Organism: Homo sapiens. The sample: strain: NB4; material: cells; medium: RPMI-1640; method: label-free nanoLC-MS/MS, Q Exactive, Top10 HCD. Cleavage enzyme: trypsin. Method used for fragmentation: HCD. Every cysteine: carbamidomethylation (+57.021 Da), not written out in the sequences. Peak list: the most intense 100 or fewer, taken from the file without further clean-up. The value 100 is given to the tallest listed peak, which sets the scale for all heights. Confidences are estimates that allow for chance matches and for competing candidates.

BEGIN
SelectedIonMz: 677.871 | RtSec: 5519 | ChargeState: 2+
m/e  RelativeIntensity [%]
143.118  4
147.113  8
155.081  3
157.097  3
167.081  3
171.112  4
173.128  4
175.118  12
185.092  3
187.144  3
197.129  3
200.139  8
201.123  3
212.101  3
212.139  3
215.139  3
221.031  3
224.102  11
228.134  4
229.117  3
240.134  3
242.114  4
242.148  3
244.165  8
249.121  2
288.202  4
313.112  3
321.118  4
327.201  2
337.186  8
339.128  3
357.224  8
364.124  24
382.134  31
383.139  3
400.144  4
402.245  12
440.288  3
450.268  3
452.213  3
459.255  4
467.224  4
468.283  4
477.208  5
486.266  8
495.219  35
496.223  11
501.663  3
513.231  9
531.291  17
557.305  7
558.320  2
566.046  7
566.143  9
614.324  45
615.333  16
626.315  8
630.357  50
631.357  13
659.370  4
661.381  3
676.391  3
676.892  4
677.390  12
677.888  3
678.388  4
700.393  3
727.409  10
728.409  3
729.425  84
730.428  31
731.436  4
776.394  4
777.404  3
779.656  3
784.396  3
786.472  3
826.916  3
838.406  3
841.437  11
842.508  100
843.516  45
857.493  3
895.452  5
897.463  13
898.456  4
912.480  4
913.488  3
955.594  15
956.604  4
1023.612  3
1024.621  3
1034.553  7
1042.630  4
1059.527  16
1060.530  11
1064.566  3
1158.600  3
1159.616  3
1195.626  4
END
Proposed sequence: [+43.0058]-DGPSLLVVEQVR
Certainty: 99%
Modifications: carbamylation on the N-terminus | Chemical formula: C58H99N17O20 | Calculated mass: 1353.7252 Da | Intensity explained: 58% | Bond coverage: 8 of 11 | Organism: Homo sapiens | Neutral mass: 1353.727 Da | Order taken from the database: D1-P3, Q10-V11
Peak labels: 155.081 = internal-GP, 157.097 = internal-PS-CO, 167.081 = internal-PS-H2O, 173.128 = internal-SL-CO, 175.118 = y1, 185.092 = internal-PS, 200.139 = internal-QV-CO, 201.123 = internal-SL, 224.102 = internal-GPS-H2O, 228.134 = internal-QV, 229.117 = internal-VE, 242.114 = internal-GPS, 313.112 = b3, 382.134 = b4-H2O, 383.139 = b4-H2O iso1, 400.144 = b4, 402.245 = y3, 495.219 = b5-H2O, 496.223 = b5-H2O iso1, 513.231 = b5, 531.291 = y4, 626.315 = b6, 630.357 = y5, 631.357 = y5 iso1, 729.425 = y6, 730.428 = y6 iso1, 731.436 = y6 iso2, 842.508 = y7, 843.516 = y7 iso1, 955.594 = y8, 956.604 = y8 iso1, 1024.621 = y9-H2O, 1042.630 = y9